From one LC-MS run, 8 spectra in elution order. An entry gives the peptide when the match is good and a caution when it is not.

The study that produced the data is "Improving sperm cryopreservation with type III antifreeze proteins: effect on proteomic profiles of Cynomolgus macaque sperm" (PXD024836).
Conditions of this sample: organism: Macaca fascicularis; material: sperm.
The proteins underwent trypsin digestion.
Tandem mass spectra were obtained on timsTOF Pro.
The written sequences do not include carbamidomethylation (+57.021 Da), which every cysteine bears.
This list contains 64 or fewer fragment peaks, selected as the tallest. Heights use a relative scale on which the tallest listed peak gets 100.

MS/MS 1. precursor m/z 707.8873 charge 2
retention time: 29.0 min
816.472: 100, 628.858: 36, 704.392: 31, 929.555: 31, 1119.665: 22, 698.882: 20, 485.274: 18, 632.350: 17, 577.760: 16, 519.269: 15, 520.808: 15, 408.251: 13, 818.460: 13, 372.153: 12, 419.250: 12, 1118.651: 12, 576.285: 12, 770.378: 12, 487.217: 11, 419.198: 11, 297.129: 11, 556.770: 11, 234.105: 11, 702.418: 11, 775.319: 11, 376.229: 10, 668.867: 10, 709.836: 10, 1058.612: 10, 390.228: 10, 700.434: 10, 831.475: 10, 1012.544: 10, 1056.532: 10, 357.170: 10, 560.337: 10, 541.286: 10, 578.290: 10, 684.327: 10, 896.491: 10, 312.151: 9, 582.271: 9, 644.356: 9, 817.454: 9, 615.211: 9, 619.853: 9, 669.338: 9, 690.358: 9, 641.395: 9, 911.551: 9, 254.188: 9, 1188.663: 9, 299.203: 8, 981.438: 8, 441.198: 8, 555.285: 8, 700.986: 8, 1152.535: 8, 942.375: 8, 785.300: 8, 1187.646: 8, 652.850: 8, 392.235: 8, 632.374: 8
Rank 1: EVEQILALEDKK - 0.90
Fragment ions:
816.472: 100 y7, 628.858: 36 ?, 704.392: 31 ?, 929.555: 31 y8, 1119.665: 22 ?, 698.882: 20 precursor-H2O++, 485.274: 18 ?, 632.350: 17 y5, 577.760: 16 ?, 519.269: 15 y4, 520.808: 15 ?, 408.251: 13 ?, 818.460: 13 ?, 372.153: 12 ?, 419.250: 12 ?, 1118.651: 12 ?, 576.285: 12 ?, 770.378: 12 ?, 487.217: 11 ?, 419.198: 11 ?, 297.129: 11 ?, 556.770: 11 ?, 234.105: 11 ?, 702.418: 11 ?, 775.319: 11 ?, 376.229: 10 ?, 668.867: 10 ?, 709.836: 10 ?, 1058.612: 10 ?, 390.228: 10 y3, 700.434: 10 ?, 831.475: 10 ?, 1012.544: 10 ?, 1056.532: 10 ?, 357.170: 10 internal VEQ, 560.337: 10 ?, 541.286: 10 ?, 578.290: 10 ?, 684.327: 10 ?, 896.491: 10 b8, 312.151: 9 ?, 582.271: 9 b5-NH3, 644.356: 9 ?, 817.454: 9 ?, 615.211: 9 ?, 619.853: 9 ?, 669.338: 9 ?, 690.358: 9 ?, 641.395: 9 ?, 911.551: 9 y8-H2O, 254.188: 9 ?, 1188.663: 9 ?, 299.203: 8 ?, 981.438: 8 ?, 441.198: 8 ?, 555.285: 8 ?, 700.986: 8 ?, 1152.535: 8 ?, 942.375: 8 ?, 785.300: 8 ?, 1187.646: 8 ?, 652.850: 8 ?, 392.235: 8 ?, 632.374: 8 ?

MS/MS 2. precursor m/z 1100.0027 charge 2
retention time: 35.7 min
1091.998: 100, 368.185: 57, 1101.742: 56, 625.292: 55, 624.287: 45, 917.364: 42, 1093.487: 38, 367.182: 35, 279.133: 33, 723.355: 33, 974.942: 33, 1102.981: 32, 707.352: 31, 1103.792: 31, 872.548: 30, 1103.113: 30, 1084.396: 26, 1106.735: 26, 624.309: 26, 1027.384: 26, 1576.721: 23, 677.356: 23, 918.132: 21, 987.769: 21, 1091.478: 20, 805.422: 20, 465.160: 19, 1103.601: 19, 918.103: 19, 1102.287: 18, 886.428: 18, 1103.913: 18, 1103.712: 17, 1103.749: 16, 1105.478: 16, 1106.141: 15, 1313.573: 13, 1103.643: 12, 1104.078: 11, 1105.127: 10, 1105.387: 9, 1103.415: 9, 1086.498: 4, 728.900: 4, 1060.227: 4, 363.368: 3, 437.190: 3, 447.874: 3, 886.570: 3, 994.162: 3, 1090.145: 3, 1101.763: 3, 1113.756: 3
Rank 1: LHLSPEQCSNFYVEQYGK - 0.90
Fragment ions:
1091.998: 100 ?, 368.185: 57 ?, 1101.742: 56 ?, 625.292: 55 ?, 624.287: 45 ?, 917.364: 42 ?, 1093.487: 38 ?, 367.182: 35 ?, 279.133: 33 ?, 723.355: 33 y6, 974.942: 33 y16++, 1102.981: 32 ?, 707.352: 31 ?, 1103.792: 31 ?, 872.548: 30 ?, 1103.113: 30 ?, 1084.396: 26 ?, 1106.735: 26 ?, 624.309: 26 y5, 1027.384: 26 ?, 1576.721: 23 ?, 677.356: 23 b6, 918.132: 21 ?, 987.769: 21 ?, 1091.478: 20 precursor-NH3++, 805.422: 20 b7, 465.160: 19 ?, 1103.601: 19 ?, 918.103: 19 ?, 1102.287: 18 ?, 886.428: 18 y7, 1103.913: 18 ?, 1103.712: 17 ?, 1103.749: 16 ?, 1105.478: 16 ?, 1106.141: 15 ?, 1313.573: 13 b11, 1103.643: 12 ?, 1104.078: 11 ?, 1105.127: 10 ?, 1105.387: 9 ?, 1103.415: 9 ?, 1086.498: 4 ?, 728.900: 4 ?, 1060.227: 4 ?, 363.368: 3 ?, 437.190: 3 ?, 447.874: 3 ?, 886.570: 3 ?, 994.162: 3 ?, 1090.145: 3 ?, 1101.763: 3 ?, 1113.756: 3 ?

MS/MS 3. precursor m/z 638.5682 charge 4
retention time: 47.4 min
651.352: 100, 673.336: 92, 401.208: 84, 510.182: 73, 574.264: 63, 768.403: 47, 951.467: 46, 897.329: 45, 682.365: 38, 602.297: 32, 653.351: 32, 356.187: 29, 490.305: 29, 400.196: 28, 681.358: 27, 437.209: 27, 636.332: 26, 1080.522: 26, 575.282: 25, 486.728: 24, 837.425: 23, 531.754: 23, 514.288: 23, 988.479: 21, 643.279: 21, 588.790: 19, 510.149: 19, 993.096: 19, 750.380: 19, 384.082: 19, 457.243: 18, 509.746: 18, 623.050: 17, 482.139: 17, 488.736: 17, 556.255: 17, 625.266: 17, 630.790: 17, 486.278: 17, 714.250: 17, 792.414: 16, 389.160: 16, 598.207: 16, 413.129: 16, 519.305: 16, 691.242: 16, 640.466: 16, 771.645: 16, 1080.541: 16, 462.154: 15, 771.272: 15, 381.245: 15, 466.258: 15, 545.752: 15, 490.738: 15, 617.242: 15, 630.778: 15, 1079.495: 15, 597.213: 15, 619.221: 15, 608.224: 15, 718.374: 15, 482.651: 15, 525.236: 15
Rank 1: ALDHHVISDEEIIQNWHLPER - 0.90
Fragment ions:
651.352: 100 y5, 673.336: 92 b6, 401.208: 84 y3, 510.182: 73 ?, 574.264: 63 b5, 768.403: 47 b7-H2O, 951.467: 46 y7, 897.329: 45 ?, 682.365: 38 ?, 602.297: 32 ?, 653.351: 32 y10++, 356.187: 29 internal IQN, 490.305: 29 ?, 400.196: 28 ?, 681.358: 27 ?, 437.209: 27 b4, 636.332: 26 ?, 1080.522: 26 ?, 575.282: 25 ?, 486.728: 24 ?, 837.425: 23 y6, 531.754: 23 y8-NH3++, 514.288: 23 y4, 988.479: 21 b9, 643.279: 21 ?, 588.790: 19 ?, 510.149: 19 ?, 993.096: 19 ?, 750.380: 19 ?, 384.082: 19 ?, 457.243: 18 ?, 509.746: 18 ?, 623.050: 17 ?, 482.139: 17 ?, 488.736: 17 ?, 556.255: 17 b5-H2O, 625.266: 17 ?, 630.790: 17 ?, 486.278: 17 ?, 714.250: 17 ?, 792.414: 16 ?, 389.160: 16 ?, 598.207: 16 ?, 413.129: 16 ?, 519.305: 16 ?, 691.242: 16 ?, 640.466: 16 ?, 771.645: 16 ?, 1080.541: 16 ?, 462.154: 15 ?, 771.272: 15 ?, 381.245: 15 ?, 466.258: 15 ?, 545.752: 15 ?, 490.738: 15 ?, 617.242: 15 ?, 630.778: 15 ?, 1079.495: 15 ?, 597.213: 15 ?, 619.221: 15 ?, 608.224: 15 ?, 718.374: 15 ?, 482.651: 15 ?, 525.236: 15 ?

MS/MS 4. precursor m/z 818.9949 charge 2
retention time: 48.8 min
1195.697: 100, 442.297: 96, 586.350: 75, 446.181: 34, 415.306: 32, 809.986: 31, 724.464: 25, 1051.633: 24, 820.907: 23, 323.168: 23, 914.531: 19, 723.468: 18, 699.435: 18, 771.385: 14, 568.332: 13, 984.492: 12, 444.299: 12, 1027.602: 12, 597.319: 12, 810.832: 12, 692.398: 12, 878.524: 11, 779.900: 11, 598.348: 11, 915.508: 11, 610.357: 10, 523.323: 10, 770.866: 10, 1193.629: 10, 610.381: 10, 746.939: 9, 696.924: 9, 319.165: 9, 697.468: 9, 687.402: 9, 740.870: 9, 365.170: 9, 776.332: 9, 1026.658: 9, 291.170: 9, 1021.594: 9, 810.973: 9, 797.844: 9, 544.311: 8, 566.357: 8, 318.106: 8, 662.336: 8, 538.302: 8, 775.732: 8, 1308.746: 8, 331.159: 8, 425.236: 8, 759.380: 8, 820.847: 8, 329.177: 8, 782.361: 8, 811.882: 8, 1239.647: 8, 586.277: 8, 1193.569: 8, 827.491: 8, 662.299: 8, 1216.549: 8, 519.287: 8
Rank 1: KVTLPAISQIPGVSVK - 0.90
Fragment ions:
1195.697: 100 y12, 442.297: 96 b4, 586.350: 75 y6, 446.181: 34 ?, 415.306: 32 ?, 809.986: 31 precursor-H2O++, 724.464: 25 ?, 1051.633: 24 b10, 820.907: 23 ?, 323.168: 23 ?, 914.531: 19 y9, 723.468: 18 b7, 699.435: 18 y7, 771.385: 14 ?, 568.332: 13 y6-H2O, 984.492: 12 ?, 444.299: 12 ?, 1027.602: 12 y10, 597.319: 12 ?, 810.832: 12 ?, 692.398: 12 ?, 878.524: 11 ?, 779.900: 11 ?, 598.348: 11 y12++, 915.508: 11 ?, 610.357: 10 ?, 523.323: 10 ?, 770.866: 10 ?, 1193.629: 10 ?, 610.381: 10 b6, 746.939: 9 ?, 696.924: 9 ?, 319.165: 9 ?, 697.468: 9 ?, 687.402: 9 b14-H2O++, 740.870: 9 ?, 365.170: 9 ?, 776.332: 9 ?, 1026.658: 9 ?, 291.170: 9 ?, 1021.594: 9 ?, 810.973: 9 ?, 797.844: 9 ?, 544.311: 8 ?, 566.357: 8 ?, 318.106: 8 ?, 662.336: 8 ?, 538.302: 8 ?, 775.732: 8 ?, 1308.746: 8 ?, 331.159: 8 ?, 425.236: 8 ?, 759.380: 8 ?, 820.847: 8 ?, 329.177: 8 internal ISQ, 782.361: 8 ?, 811.882: 8 ?, 1239.647: 8 ?, 586.277: 8 ?, 1193.569: 8 ?, 827.491: 8 y8, 662.299: 8 ?, 1216.549: 8 ?, 519.287: 8 ?

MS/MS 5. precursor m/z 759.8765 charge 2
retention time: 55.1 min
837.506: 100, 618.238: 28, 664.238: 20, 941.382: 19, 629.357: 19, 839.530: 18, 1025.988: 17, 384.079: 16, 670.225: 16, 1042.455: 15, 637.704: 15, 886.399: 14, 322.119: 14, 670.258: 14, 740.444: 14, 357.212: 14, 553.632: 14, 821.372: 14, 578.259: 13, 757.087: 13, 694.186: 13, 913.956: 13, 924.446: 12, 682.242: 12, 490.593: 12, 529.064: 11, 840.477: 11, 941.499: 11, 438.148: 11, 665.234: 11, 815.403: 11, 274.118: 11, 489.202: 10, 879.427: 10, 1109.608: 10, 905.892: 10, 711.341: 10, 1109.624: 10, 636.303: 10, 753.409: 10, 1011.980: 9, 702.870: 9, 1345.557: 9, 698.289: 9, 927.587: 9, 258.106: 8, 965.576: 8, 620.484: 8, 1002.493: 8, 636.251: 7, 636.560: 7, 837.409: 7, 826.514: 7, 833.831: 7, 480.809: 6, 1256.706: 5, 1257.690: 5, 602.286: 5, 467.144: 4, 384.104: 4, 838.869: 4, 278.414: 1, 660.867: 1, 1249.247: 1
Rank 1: DM(ox)FGSQPPLELIR - 0.90
Fragment ions:
837.506: 100 y7, 618.238: 28 ?, 664.238: 20 b6-H2O, 941.382: 19 ?, 629.357: 19 ?, 839.530: 18 ?, 1025.988: 17 ?, 384.079: 16 ?, 670.225: 16 ?, 1042.455: 15 ?, 637.704: 15 ?, 886.399: 14 ?, 322.119: 14 ?, 670.258: 14 ?, 740.444: 14 ?, 357.212: 14 ?, 553.632: 14 ?, 821.372: 14 ?, 578.259: 13 ?, 757.087: 13 ?, 694.186: 13 ?, 913.956: 13 ?, 924.446: 12 ?, 682.242: 12 b6, 490.593: 12 ?, 529.064: 11 ?, 840.477: 11 ?, 941.499: 11 ?, 438.148: 11 ?, 665.234: 11 b6-NH3, 815.403: 11 ?, 274.118: 11 ?, 489.202: 10 ?, 879.427: 10 ?, 1109.608: 10 ?, 905.892: 10 ?, 711.341: 10 ?, 1109.624: 10 y10, 636.303: 10 ?, 753.409: 10 ?, 1011.980: 9 ?, 702.870: 9 ?, 1345.557: 9 ?, 698.289: 9 ?, 927.587: 9 ?, 258.106: 8 ?, 965.576: 8 y8, 620.484: 8 ?, 1002.493: 8 ?, 636.251: 7 ?, 636.560: 7 ?, 837.409: 7 ?, 826.514: 7 ?, 833.831: 7 ?, 480.809: 6 ?, 1256.706: 5 y11, 1257.690: 5 ?, 602.286: 5 ?, 467.144: 4 ?, 384.104: 4 ?, 838.869: 4 ?, 278.414: 1 ?, 660.867: 1 ?, 1249.247: 1 ?

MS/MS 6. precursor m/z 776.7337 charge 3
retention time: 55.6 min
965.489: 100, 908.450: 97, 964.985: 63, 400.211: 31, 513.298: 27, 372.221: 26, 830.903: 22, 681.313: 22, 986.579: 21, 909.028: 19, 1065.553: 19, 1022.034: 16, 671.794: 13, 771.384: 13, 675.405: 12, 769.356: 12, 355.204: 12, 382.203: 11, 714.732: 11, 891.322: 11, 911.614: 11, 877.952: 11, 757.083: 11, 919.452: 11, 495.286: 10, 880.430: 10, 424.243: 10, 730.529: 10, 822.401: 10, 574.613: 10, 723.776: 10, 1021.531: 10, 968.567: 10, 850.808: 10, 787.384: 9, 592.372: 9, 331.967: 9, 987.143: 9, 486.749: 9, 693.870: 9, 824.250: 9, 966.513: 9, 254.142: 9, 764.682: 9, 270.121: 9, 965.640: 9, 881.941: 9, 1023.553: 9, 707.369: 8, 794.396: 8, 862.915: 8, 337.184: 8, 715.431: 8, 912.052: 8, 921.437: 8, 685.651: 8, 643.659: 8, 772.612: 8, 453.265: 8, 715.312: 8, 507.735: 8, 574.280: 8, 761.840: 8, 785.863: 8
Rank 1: AGASIIGVNCHFDPTISLQTVK - 0.60; alternatively other - 0.40
Fragment ions:
965.489: 100 y17++ M+1, 908.450: 97 y16++, 964.985: 63 y17++, 400.211: 31 b5, 513.298: 27 b6, 372.221: 26 a5, 830.903: 22 ?, 681.313: 22 ?, 986.579: 21 y9, 909.028: 19 ?, 1065.553: 19 ?, 1022.034: 16 y18++ M+1, 671.794: 13 ?, 771.384: 13 ?, 675.405: 12 y6, 769.356: 12 ?, 355.204: 12 ?, 382.203: 11 b5-H2O, 714.732: 11 ?, 891.322: 11 ?, 911.614: 11 ?, 877.952: 11 ?, 757.083: 11 ?, 919.452: 11 ?, 495.286: 10 b6-H2O, 880.430: 10 ?, 424.243: 10 ?, 730.529: 10 ?, 822.401: 10 ?, 574.613: 10 ?, 723.776: 10 ?, 1021.531: 10 y18++, 968.567: 10 y9-H2O, 850.808: 10 ?, 787.384: 9 ?, 592.372: 9 ?, 331.967: 9 ?, 987.143: 9 ?, 486.749: 9 ?, 693.870: 9 ?, 824.250: 9 ?, 966.513: 9 ?, 254.142: 9 ?, 764.682: 9 ?, 270.121: 9 ?, 965.640: 9 ?, 881.941: 9 ?, 1023.553: 9 ?, 707.369: 8 ?, 794.396: 8 ?, 862.915: 8 ?, 337.184: 8 ?, 715.431: 8 ?, 912.052: 8 ?, 921.437: 8 ?, 685.651: 8 ?, 643.659: 8 ?, 772.612: 8 ?, 453.265: 8 ?, 715.312: 8 ?, 507.735: 8 ?, 574.280: 8 ?, 761.840: 8 ?, 785.863: 8 ?

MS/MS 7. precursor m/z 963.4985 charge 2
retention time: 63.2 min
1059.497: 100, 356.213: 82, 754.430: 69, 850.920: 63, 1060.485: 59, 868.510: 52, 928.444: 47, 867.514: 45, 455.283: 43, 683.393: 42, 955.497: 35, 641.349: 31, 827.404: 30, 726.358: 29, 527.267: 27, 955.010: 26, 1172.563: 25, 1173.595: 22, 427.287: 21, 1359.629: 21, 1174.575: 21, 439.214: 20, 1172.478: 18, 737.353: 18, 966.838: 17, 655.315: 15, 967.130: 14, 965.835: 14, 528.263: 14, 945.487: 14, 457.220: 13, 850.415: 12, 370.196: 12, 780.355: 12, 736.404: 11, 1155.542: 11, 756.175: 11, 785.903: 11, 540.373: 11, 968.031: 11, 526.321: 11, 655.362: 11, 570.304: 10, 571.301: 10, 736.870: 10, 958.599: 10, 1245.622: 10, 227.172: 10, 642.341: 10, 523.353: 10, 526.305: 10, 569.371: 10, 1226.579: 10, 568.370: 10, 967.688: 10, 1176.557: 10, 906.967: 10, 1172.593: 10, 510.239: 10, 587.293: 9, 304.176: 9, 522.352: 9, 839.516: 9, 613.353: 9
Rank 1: IIEVIDAIMTTAQSHQR - 0.99
Fragment ions:
1059.497: 100 y9, 356.213: 82 b3, 754.430: 69 b7, 850.920: 63 ?, 1060.485: 59 ?, 868.510: 52 ?, 928.444: 47 y8, 867.514: 45 b8, 455.283: 43 b4, 683.393: 42 b6, 955.497: 35 ?, 641.349: 31 ?, 827.404: 30 y7, 726.358: 29 y6, 527.267: 27 y4, 955.010: 26 precursor-NH3++, 1172.563: 25 ?, 1173.595: 22 ?, 427.287: 21 a4, 1359.629: 21 ?, 1174.575: 21 ?, 439.214: 20 ?, 1172.478: 18 ?, 737.353: 18 ?, 966.838: 17 ?, 655.315: 15 y5, 967.130: 14 ?, 965.835: 14 ?, 528.263: 14 ?, 945.487: 14 ?, 457.220: 13 ?, 850.415: 12 y15++, 370.196: 12 ?, 780.355: 12 ?, 736.404: 11 ?, 1155.542: 11 y10-NH3, 756.175: 11 ?, 785.903: 11 y14++, 540.373: 11 a5, 968.031: 11 ?, 526.321: 11 ?, 655.362: 11 ?, 570.304: 10 ?, 571.301: 10 ?, 736.870: 10 ?, 958.599: 10 ?, 1245.622: 10 ?, 227.172: 10 b2, 642.341: 10 ?, 523.353: 10 ?, 526.305: 10 ?, 569.371: 10 ?, 1226.579: 10 y11-NH3, 568.370: 10 b5, 967.688: 10 ?, 1176.557: 10 ?, 906.967: 10 y16++, 1172.593: 10 y10, 510.239: 10 y4-NH3, 587.293: 9 ?, 304.176: 9 ?, 522.352: 9 ?, 839.516: 9 a8, 613.353: 9 ?

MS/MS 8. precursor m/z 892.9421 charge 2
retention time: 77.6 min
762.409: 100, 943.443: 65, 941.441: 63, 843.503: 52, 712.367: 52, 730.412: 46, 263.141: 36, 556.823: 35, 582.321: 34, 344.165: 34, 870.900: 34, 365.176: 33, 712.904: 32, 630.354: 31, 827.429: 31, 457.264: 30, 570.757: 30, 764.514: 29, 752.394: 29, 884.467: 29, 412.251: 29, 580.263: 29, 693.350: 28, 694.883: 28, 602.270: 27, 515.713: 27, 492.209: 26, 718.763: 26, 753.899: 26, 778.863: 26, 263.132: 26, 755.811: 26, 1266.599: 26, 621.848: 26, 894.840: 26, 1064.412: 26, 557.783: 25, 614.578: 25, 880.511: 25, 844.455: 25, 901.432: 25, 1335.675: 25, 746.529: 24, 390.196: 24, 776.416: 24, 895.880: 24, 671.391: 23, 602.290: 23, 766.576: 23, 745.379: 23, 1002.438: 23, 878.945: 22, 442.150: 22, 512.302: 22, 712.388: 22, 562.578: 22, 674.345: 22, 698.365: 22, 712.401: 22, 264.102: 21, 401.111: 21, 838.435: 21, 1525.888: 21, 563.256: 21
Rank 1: FANLLDAVGEFGTFQR - 0.90
Fragment ions:
762.409: 100 ?, 943.443: 65 ?, 941.441: 63 y8, 843.503: 52 ?, 712.367: 52 ?, 730.412: 46 ?, 263.141: 36 ?, 556.823: 35 ?, 582.321: 34 ?, 344.165: 34 ?, 870.900: 34 ?, 365.176: 33 ?, 712.904: 32 ?, 630.354: 31 ?, 827.429: 31 b8-NH3, 457.264: 30 ?, 570.757: 30 ?, 764.514: 29 ?, 752.394: 29 ?, 884.467: 29 b9-NH3, 412.251: 29 ?, 580.263: 29 ?, 693.350: 28 ?, 694.883: 28 ?, 602.270: 27 ?, 515.713: 27 ?, 492.209: 26 ?, 718.763: 26 ?, 753.899: 26 ?, 778.863: 26 ?, 263.132: 26 ?, 755.811: 26 ?, 1266.599: 26 ?, 621.848: 26 ?, 894.840: 26 ?, 1064.412: 26 ?, 557.783: 25 ?, 614.578: 25 ?, 880.511: 25 ?, 844.455: 25 b8, 901.432: 25 ?, 1335.675: 25 b13, 746.529: 24 ?, 390.196: 24 ?, 776.416: 24 ?, 895.880: 24 ?, 671.391: 23 ?, 602.290: 23 ?, 766.576: 23 ?, 745.379: 23 b7, 1002.438: 23 ?, 878.945: 22 ?, 442.150: 22 ?, 512.302: 22 ?, 712.388: 22 ?, 562.578: 22 ?, 674.345: 22 b6, 698.365: 22 ?, 712.401: 22 ?, 264.102: 21 ?, 401.111: 21 ?, 838.435: 21 ?, 1525.888: 21 ?, 563.256: 21 ?